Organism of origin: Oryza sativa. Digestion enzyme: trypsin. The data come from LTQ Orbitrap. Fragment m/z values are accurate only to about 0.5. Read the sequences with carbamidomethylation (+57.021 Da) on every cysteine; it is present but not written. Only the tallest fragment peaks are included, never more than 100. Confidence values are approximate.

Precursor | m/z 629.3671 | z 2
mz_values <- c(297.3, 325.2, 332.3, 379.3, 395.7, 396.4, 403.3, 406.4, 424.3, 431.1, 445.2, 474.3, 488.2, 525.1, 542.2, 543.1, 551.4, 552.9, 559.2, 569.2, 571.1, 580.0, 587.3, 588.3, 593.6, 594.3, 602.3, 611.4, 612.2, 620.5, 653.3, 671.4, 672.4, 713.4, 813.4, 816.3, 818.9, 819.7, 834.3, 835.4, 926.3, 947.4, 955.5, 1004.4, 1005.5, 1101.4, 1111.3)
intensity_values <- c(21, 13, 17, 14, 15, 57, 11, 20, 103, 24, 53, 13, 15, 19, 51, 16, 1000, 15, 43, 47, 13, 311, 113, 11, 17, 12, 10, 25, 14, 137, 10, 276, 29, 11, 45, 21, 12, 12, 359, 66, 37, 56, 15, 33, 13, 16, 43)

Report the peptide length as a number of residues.
12 amino acid residues.

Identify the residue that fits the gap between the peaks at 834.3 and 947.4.
The residue mass of leucine or isoleucine (L/I) is 113.1, which matches the gap of 113.1.

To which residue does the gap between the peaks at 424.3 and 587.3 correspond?
That is a gap of 163.0, so it matches tyrosine (Y) (residue mass 163.1).

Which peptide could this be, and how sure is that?
VGPGLYPEIGKK, probability 99%

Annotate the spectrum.
- b5+, 424.3
- y4+, 445.2
- y10-H2O++, 542.2
- y10++, 551.4
- a6+, 559.2
- b6-H2O+, 569.2
- y11++, 580.0
- b6+, 587.3
- b6+ 13C, 588.3
- precursor-H2O++, 620.5
- y6+, 671.4
- y6+ 13C, 672.4
- b8+, 813.4
- y7-H2O+, 816.3
- y7+, 834.3
- y7+ 13C, 835.4
- b9+, 926.3
- y8+, 947.4
- y9+, 1004.4
- y9+ 13C, 1005.5
- b11+, 1111.3